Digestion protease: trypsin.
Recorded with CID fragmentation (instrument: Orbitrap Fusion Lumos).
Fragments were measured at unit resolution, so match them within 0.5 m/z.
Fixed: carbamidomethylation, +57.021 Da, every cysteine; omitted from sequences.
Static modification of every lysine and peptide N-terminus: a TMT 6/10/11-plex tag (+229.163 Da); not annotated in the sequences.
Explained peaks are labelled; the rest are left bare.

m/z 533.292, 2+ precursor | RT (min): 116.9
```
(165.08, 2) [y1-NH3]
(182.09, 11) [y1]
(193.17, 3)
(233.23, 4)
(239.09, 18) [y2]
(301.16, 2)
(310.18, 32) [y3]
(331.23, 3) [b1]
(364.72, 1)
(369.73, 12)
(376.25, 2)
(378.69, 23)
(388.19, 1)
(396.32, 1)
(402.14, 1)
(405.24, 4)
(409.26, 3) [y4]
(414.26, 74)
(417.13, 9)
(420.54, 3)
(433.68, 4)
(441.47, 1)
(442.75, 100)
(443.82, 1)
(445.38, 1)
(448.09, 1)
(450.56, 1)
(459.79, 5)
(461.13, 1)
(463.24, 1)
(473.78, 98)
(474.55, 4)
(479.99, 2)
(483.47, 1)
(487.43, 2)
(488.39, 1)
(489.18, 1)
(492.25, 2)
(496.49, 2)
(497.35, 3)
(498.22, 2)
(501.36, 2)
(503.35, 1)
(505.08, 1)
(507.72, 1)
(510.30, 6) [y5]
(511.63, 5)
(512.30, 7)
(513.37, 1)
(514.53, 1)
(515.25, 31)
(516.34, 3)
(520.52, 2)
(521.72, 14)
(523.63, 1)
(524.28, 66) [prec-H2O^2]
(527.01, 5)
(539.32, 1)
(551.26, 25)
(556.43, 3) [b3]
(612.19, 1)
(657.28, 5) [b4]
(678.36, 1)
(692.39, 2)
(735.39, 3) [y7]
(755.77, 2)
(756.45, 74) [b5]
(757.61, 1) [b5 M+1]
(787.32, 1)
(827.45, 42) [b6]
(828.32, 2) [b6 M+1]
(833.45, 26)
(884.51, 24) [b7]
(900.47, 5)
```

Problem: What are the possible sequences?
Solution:
1. TPQTVAGY | firm

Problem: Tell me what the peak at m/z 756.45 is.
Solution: The annotation at m/z 756.45 is b5, which stands for the first 5 residues (TPQTV), charge 1+.

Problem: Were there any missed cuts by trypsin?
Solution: Zero missed sites.

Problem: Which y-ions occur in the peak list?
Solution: y1, y2, y3, y4, y5 and y7.